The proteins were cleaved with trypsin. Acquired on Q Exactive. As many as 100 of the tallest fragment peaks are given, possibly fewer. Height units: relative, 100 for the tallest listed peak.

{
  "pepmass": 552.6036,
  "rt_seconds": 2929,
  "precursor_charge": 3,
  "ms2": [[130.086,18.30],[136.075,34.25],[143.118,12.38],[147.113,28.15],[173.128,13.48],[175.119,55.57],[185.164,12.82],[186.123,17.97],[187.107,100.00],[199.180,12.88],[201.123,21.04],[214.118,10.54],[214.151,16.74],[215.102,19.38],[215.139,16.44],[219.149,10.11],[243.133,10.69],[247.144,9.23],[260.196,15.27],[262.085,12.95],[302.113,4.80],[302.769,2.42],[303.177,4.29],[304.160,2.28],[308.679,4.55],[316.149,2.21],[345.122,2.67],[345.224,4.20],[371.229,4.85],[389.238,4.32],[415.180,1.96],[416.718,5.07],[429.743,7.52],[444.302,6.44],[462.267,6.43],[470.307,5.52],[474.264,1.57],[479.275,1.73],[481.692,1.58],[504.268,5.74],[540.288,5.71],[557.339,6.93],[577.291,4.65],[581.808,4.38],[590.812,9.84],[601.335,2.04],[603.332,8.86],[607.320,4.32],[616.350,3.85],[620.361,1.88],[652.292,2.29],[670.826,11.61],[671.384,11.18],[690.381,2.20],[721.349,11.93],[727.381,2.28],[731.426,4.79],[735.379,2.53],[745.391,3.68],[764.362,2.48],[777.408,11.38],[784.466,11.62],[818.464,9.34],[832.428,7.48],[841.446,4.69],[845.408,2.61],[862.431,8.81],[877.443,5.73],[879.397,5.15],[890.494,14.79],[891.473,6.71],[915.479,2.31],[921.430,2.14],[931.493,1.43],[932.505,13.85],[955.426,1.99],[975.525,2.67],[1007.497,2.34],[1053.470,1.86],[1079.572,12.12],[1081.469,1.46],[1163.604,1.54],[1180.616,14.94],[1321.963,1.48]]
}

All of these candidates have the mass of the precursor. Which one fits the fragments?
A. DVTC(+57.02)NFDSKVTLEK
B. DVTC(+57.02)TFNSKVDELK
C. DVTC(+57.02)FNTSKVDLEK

The answer is B. Matched b and y ion counts: 8 for A, 17 for B and 13 for C.

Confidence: 99%
Marked peaks:
mz,ion
187.107,a2
147.113,y1
215.102,b2
130.086,y1-NH3
260.196,y2
1180.616,y10
932.505,y8
1079.572,y9
721.349,y12++
670.826,y11++
590.812,y10++
818.464,y7
603.332,y5
504.268,y4
540.288,y9++
371.229,y3-H2O
731.426,y6
581.808,y10-H2O++
389.238,y3
915.479,y8-NH3
316.149,b3
1053.470,b9